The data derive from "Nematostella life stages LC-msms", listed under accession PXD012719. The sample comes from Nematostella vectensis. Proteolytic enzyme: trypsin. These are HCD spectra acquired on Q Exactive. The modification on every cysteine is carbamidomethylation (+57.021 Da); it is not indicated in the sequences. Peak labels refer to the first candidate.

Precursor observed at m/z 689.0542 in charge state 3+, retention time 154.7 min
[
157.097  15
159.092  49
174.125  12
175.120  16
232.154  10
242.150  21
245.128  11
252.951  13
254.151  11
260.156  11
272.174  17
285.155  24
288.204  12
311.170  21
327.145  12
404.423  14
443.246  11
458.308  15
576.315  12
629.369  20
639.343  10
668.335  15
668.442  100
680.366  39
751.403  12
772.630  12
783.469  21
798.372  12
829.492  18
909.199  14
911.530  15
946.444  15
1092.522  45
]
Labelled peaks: y1 = 175.120, y2 = 288.204, y4 = 458.308, b7-H2O = 668.335, y6 = 668.442, y7 = 783.469, y8 = 911.530
Best match: EGGIVTELLELQDPIGILR (prob. 0.90)
Mods: none | Formula: C92H157N23O30 | Mass error: -2.9 ppm | Matched intensity: 30% | Backbone bonds with an ion: 6 of 18 | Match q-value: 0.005 | Protein match: Eukaryotic translation initiation factor 2A (NEMVEDRAFT_v1g241906, A7S039) | Residues: 32-50 | Observed mass: 2064.141 Da | Order not fixed by the main ion series: E1-L11, P14-I15, G16-I17